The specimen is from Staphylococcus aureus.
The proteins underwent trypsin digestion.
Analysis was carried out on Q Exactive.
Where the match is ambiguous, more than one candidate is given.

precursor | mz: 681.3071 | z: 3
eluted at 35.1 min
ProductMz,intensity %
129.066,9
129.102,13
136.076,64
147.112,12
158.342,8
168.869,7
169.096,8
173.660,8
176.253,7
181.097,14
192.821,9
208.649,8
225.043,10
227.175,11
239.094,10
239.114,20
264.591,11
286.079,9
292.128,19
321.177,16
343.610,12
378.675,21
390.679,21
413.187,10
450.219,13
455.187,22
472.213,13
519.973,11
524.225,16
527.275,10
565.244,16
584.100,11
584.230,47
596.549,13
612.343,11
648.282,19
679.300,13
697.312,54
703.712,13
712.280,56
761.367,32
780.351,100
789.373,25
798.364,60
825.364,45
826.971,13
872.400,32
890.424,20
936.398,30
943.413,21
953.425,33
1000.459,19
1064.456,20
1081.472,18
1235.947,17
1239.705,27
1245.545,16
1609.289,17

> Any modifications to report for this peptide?
Yes. To be listed: oxidation on M12.

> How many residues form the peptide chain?
It contains 17 residues.

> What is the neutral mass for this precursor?
Evaluating 3 × (m/z − 1.00728) gives 2040.899 Da.

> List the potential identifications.
HTTDELTYQQLM(+15.99)DESSK
Conf.: secure, 99%

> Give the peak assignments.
{"129.102": "y1-H2O", "136.076": "immonium Y", "147.112": "y1", "239.114": "b2", "292.128": "internal YQ", "321.177": "y3", "390.679": "b7-H2O^2+", "413.187": "y7^2+", "450.219": "y4", "455.187": "b4", "472.213": "b8-H2O^2+", "565.244": "y5", "584.230": "b5", "648.282": "y6-CH4SO", "679.300": "b6-H2O", "697.312": "b6", "712.280": "y6", "761.367": "y7-CH4SO", "780.351": "b7-H2O", "798.364": "b7", "825.364": "y7", "936.398": "y8-NH3", "943.413": "b8-H2O", "953.425": "y8", "1064.456": "y9-NH3", "1081.472": "y9"}

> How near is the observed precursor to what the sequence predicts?
With a calculated m/z of 681.3055, the error comes to +2.4 ppm.